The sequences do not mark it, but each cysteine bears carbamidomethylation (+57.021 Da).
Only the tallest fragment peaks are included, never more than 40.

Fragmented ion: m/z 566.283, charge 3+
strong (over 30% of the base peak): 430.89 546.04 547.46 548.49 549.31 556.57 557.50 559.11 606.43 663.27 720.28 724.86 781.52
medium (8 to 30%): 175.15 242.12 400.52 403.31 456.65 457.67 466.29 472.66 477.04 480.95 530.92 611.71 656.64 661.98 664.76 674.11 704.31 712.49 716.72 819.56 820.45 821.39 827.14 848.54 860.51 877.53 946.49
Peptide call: IKTDTPYGTGGGM[Oxidation]NLR 0.99
Mods: oxidation on M13; Chemical formula: C71H117N21O25S; Calculated mass: 1695.8250 Da; Explained intensity: 24%; Cleavages seen: 7 of 15; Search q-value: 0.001; Residues the ladder does not order: I1-K2, T3-T5, P6-Y7, G8-T9, G12-L15
Identified fragments:
- 175.15: y1
- 606.43: y5
- 663.27: y6
- 720.28: y7
- 242.12: b2
- 559.11: b5
- 819.56: b7
- 546.04: b11++

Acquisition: The material is from Populus tremula x Populus alba. Conditions of this sample: strain: INRA 717-1B4; material: leaf; extract: chitin bead affinity pull-down, SDS-PAGE gel slice in-gel tryptic digest. Proteins were digested with trypsin. The spectra were recorded on LTQ Orbitrap Velos. Expect fragment mass errors of up to 0.5 m/z.